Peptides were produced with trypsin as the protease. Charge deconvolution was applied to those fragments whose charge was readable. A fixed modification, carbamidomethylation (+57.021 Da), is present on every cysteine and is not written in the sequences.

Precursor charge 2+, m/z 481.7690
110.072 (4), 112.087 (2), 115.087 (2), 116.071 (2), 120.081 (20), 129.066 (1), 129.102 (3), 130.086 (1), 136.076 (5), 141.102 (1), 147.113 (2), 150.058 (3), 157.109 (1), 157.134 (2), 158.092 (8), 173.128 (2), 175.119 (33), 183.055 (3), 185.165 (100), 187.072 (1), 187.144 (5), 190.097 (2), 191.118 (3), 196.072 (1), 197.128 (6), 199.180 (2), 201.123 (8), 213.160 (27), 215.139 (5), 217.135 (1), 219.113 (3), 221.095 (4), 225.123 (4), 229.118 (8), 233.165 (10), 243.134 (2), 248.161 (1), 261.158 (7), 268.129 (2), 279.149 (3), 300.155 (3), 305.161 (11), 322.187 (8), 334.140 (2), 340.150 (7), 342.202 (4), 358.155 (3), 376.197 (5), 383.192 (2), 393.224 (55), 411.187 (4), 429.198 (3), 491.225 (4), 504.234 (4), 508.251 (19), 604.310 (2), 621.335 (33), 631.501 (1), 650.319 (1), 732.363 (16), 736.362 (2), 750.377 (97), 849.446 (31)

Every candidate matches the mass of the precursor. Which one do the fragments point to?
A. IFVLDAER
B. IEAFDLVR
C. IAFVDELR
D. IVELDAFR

Answer: D, IVELDAFR.

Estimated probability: 0.99
Marked peaks: 175.119 y_1; 322.187 y_2; 393.224 y_3; 508.251 y_4; 621.335 y_5; 750.377 y_6; 849.446 y_7; 213.160 b_2; 342.202 b_3; 157.109 y_1-H2O; 158.092 y_1-NH3; 305.161 y_2-NH3; 376.197 y_3-NH3; 491.225 y_4-NH3; 604.310 y_5-NH3; 732.363 y_6-H2O; 185.165 a_2; 187.072 internal DA; 191.118 internal AF-CO; 201.123 internal VE-CO; 215.139 internal EL-CO; 219.113 internal AF; 225.123 internal EL-H2O; 229.118 internal VE; 243.134 internal EL; 300.155 internal LDA; 334.140 internal DAF; 429.198 internal ELDA; 112.087 imm. R-NH3; 120.081 imm. F